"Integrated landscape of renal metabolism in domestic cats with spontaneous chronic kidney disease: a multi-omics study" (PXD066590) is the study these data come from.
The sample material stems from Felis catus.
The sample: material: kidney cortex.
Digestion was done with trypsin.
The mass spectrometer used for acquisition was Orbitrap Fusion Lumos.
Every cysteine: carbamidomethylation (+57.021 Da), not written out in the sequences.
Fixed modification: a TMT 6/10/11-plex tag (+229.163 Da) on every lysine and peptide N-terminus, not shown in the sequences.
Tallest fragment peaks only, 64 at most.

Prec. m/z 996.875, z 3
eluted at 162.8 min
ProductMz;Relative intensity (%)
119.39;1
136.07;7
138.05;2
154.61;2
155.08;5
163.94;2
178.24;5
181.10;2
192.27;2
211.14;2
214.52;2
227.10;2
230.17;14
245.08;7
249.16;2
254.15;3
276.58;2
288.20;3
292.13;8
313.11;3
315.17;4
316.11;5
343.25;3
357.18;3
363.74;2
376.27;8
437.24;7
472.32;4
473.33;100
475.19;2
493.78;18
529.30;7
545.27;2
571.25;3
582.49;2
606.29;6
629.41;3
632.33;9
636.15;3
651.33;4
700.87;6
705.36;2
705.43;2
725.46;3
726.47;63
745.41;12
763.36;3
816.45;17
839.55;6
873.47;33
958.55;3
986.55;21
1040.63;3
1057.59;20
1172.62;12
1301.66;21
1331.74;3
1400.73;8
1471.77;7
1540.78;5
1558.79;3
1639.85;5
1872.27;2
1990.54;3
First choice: ICELAGLADEVASVYQSNLPGVPK (prob. 0.99)
Formula: C127[13C]8H220N30[15N]2O41S
From protein: Caspase recruitment domain-containing protein (MAVS, A0ABI8AKZ1)
Position in protein: 217-240
Protein's organism: Felis catus
Assigned peaks:
Y immonium	136.07
internal-PG	155.08
internal-LP	211.14
whole tag	230.17
internal-DE	245.08
internal-PGV	254.15
internal-YQ	292.13
internal-SNL	315.17
internal-ADE	316.11
b1	343.25
internal-GLAD	357.18
y5++	363.74
y1	376.27
y2	473.33
y4	629.41
b3	632.33
y5	726.47
b4	745.41
b5	816.45
y6	839.55
b6	873.47
a7	958.55
b7	986.55
y8	1040.63
b8	1057.59
b9	1172.62
b10	1301.66
b11	1400.73
b12	1471.77
b13-H2O	1540.78
b13	1558.79
b14-H2O	1639.85